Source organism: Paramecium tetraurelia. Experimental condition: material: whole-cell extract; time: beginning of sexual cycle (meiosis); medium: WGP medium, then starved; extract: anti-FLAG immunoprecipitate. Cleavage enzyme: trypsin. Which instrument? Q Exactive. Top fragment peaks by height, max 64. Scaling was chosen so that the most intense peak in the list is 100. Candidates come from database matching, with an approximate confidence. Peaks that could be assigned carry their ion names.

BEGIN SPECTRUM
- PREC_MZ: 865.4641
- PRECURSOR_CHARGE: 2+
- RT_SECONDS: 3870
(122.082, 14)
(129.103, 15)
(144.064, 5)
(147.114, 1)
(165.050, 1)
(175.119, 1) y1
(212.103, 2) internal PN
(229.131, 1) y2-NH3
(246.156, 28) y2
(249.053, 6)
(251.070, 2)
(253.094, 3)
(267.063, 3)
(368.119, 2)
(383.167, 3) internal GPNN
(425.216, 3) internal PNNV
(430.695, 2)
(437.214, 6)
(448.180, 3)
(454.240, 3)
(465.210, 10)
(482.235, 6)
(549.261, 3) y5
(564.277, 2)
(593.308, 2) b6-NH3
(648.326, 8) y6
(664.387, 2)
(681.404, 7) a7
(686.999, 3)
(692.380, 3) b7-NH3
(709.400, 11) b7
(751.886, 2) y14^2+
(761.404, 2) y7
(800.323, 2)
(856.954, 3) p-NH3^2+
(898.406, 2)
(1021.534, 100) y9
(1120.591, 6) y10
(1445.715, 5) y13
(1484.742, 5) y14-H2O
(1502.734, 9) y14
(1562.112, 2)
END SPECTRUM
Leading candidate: KVGPNNVPYIVTSDAR - almost certain, 99%
PTMs: none | Chemical formula: C76H124N22O24 | Theoretical neutral mass: 1728.9159 Da | Bonds covered: 9 of 15 | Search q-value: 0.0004 | Organism: Paramecium tetraurelia | Residues whose order the peaks leave open: K1-V2, P4-N6, P8-Y9, T12-D14